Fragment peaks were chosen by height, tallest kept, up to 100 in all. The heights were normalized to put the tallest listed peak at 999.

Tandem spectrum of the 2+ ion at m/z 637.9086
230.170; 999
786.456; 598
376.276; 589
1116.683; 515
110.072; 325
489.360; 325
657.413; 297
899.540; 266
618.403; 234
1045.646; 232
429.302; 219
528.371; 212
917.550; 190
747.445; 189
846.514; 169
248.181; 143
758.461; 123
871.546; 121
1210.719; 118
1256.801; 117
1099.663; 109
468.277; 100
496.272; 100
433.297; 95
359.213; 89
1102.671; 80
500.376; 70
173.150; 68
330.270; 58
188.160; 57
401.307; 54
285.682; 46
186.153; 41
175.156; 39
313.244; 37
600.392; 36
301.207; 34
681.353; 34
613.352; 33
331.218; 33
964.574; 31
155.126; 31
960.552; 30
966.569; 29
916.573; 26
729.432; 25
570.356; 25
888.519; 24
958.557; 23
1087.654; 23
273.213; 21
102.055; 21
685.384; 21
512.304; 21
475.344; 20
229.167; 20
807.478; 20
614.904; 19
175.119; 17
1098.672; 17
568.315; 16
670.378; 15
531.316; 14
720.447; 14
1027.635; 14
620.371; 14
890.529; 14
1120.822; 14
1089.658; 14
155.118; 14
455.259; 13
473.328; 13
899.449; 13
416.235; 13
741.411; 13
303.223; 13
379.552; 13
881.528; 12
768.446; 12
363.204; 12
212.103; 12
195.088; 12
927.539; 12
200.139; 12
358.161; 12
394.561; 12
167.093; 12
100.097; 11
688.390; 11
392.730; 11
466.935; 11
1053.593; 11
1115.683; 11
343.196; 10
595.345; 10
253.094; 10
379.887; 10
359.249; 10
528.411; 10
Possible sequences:
- (tmt)-KAVEEIK(tmt) (0.60)
- K(tmt)AVEEIK(tmt) (0.30)
Organism: Staphylococcus aureus
Interpreted peaks (first sequence):
* 230.170 = tag ion
* 786.456 = b5
* 376.276 = y1
* 489.360 = y2
* 657.413 = b4
* 899.540 = b6
* 618.403 = y3
* 429.302 = b2
* 528.371 = b3
* 917.550 = y6
* 747.445 = y4
* 846.514 = y5
* 758.461 = a5
* 871.546 = a6
* 500.376 = a3
* 330.270 = a1
* 401.307 = a2
* 600.392 = y3-H2O
* 729.432 = y4-H2O
* 102.055 = immonium E
* 881.528 = b6-H2O
* 768.446 = b5-H2O
* 358.161 = int(VEE)
* 359.249 = y1-NH3

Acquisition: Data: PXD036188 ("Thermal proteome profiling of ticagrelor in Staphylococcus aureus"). Sample from Staphylococcus aureus. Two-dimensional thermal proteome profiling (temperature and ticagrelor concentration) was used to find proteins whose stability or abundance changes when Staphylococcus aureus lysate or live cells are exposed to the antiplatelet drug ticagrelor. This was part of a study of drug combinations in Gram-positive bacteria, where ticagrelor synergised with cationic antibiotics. Sample conditions: tmt mix: ticagrelor doses and temperatures (2D thermal proteome profiling). The protein sample was treated with trypsin for digestion. Mass spectrometer used: Q Exactive.